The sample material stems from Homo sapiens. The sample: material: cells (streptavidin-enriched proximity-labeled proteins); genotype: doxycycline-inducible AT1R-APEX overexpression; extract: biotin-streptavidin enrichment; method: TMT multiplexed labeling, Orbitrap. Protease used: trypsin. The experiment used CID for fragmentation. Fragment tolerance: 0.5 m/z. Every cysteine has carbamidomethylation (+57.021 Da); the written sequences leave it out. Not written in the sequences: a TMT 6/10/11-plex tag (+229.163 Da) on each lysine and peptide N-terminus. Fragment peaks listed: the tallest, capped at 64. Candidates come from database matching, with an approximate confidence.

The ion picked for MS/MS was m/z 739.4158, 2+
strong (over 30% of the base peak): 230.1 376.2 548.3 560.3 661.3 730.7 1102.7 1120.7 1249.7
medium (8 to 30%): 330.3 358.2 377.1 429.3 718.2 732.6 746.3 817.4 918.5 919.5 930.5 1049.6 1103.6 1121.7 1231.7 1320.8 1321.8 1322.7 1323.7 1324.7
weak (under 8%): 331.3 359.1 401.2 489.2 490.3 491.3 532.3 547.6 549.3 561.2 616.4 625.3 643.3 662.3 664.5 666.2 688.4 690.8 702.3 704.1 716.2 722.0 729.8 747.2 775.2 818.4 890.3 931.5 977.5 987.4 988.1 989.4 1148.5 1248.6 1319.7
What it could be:
1. QAMWALGDK, very strong, 99%
Mods: only the fixed ones | Precursor error: +0.4 ppm | Explained intensity: 69% | Backbone bonds with an ion: 8 of 8 | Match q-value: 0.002 | Protein: Acetyl-CoA carboxylase 1 (ACACA, Q13085) | Organism: Homo sapiens | Measured neutral mass: 1476.817 Da
Fragment ions:
* 330.3 = a(1)
* 358.2 = b(1)
* 359.1 = b(1)+i
* 376.2 = y(1)
* 377.1 = y(1)+i
* 401.2 = a(2)
* 429.3 = b(2)
* 491.3 = y(2)
* 532.3 = a(3)
* 548.3 = y(3)
* 549.3 = y(3)+i
* 560.3 = b(3)
* 561.2 = b(3)+i
* 643.3 = y(4)-18
* 661.3 = y(4)
* 662.3 = y(4)+i
* 730.7 = p-18^2
* 732.6 = y(5)
* 746.3 = b(4)
* 747.2 = b(4)+i
* 817.4 = b(5)
* 818.4 = b(5)+i
* 918.5 = y(6)
* 919.5 = y(6)+i
* 930.5 = b(6)
* 931.5 = b(6)+i
* 987.4 = b(7)
* 1049.6 = y(7)
* 1102.7 = b(8)
* 1103.6 = b(8)+i
* 1120.7 = y(8)
* 1121.7 = y(8)+i